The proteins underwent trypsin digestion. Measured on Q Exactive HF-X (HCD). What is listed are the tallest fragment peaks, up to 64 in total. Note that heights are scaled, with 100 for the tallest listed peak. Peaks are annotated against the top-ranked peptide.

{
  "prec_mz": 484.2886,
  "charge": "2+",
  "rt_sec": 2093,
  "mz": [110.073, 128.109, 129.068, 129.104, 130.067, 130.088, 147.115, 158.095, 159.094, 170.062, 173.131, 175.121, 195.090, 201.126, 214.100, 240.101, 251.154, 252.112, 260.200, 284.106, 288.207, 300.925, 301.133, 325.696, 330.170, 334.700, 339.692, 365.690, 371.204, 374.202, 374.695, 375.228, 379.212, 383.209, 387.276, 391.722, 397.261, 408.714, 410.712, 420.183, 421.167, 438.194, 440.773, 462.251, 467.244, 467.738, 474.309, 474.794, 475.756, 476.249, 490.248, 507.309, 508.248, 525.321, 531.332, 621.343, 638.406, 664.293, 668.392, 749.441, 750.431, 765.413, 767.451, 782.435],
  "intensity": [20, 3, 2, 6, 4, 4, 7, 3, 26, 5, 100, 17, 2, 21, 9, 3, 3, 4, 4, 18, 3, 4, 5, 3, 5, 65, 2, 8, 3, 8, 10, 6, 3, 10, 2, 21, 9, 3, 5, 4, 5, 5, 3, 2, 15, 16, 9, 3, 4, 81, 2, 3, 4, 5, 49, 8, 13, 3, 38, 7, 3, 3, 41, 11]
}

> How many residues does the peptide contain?
The peptide has 8 residues.

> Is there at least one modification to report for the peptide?
None to report.

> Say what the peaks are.
147.115 (y1), 260.200 (y2), 397.261 (y3), 525.321 (y4), 638.406 (y5), 767.451 (y6), 440.773 (y7^2), 201.126 (b2), 330.170 (b3), 129.104 (y1-18), 130.088 (y1-17), 507.309 (y4-18), 749.441 (y6-18), 750.431 (y6-17), 375.228 (y6-18^2), 173.131 (a2), 379.212 (internal-LQH), 110.073 (immonium H)

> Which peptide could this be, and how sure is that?
SIELQHLK, 99%

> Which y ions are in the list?
y1, y2, y3, y4, y5, y6 and y7.

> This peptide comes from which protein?
ABC transporter ATP-binding protein (KII88_04880, A0AB35FZ15, Leuconostoc gelidum), residues 2 to 9 (shared; other genes: 2).